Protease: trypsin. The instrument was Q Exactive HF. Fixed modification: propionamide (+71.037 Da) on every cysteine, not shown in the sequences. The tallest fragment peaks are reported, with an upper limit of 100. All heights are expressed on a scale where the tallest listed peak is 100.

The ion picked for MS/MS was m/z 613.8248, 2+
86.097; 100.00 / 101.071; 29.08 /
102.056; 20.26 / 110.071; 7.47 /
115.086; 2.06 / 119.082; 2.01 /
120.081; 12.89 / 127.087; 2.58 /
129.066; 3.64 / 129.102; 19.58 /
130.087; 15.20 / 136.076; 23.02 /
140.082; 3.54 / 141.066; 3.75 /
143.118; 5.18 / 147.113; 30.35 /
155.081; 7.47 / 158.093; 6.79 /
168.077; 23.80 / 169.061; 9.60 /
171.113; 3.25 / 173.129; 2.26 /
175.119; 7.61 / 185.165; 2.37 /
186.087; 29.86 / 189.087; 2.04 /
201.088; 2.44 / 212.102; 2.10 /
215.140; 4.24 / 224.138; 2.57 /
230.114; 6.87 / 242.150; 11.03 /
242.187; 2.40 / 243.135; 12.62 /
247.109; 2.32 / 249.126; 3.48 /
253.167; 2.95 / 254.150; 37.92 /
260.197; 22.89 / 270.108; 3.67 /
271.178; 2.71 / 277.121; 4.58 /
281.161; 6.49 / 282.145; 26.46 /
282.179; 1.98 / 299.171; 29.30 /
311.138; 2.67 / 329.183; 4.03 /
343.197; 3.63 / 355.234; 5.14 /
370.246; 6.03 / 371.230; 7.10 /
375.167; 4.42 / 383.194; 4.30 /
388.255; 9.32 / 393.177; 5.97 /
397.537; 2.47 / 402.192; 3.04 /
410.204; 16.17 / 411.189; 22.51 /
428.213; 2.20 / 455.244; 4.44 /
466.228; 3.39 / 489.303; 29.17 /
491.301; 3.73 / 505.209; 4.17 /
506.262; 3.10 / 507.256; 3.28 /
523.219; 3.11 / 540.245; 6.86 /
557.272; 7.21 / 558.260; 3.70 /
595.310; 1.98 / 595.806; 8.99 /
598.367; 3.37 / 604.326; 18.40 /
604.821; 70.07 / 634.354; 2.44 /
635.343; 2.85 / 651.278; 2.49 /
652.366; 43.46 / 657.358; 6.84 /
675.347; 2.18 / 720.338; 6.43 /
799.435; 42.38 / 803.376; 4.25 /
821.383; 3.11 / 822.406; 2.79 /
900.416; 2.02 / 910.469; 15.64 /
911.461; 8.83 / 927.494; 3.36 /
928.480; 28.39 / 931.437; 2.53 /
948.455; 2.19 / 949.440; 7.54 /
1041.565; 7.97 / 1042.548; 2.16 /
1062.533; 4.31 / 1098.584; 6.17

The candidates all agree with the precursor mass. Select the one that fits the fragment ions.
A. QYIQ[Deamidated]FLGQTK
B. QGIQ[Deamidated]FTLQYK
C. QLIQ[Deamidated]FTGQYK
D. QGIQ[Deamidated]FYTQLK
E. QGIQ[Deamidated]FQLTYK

Result: D, QGIQ[Deamidated]FYTQLK. The b and y ions that match come to 2 for A, 9 for B, 4 for C, 12 for D and 9 for E.

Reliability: 99%
Peak labels: [(147.113, "y1"), (260.197, "y2"), (388.255, "y3"), (489.303, "y4"), (652.366, "y5"), (799.435, "y6"), (928.480, "y7"), (1041.565, "y8"), (1098.584, "y9"), (186.087, "b2"), (299.171, "b3"), (428.213, "b4"), (129.102, "y1-H2O"), (130.087, "y1-NH3"), (242.187, "y2-H2O"), (370.246, "y3-H2O"), (371.230, "y3-NH3"), (634.354, "y5-H2O"), (635.343, "y5-NH3"), (910.469, "y7-H2O"), (168.077, "b2-H2O"), (169.061, "b2-NH3"), (281.161, "b3-H2O"), (282.145, "b3-NH3"), (410.204, "b4-H2O"), (411.189, "b4-NH3"), (557.272, "b5-H2O"), (558.260, "b5-NH3"), (720.338, "b6-H2O"), (821.383, "b7-H2O"), (949.440, "b8-H2O"), (1062.533, "b9-H2O"), (101.071, "a1"), (158.093, "a2"), (271.178, "a3"), (604.821, "precursor-H2O²⁺"), (143.118, "int. GI-CO"), (171.113, "int. GI"), (212.102, "int. TQ-H2O"), (215.140, "int. IQ[Deamidated]-CO"), (230.114, "int. TQ"), (242.150, "int. QL"), (243.135, "int. IQ[Deamidated]"), (311.138, "int. FY"), (343.197, "int. TQL"), (375.167, "int. YTQ-H2O"), (393.177, "int. YTQ"), (506.262, "int. YTQL"), (540.245, "int. FYTQ"), (86.097, "immonium L/I"), (120.081, "immonium F"), (136.076, "immonium Y")]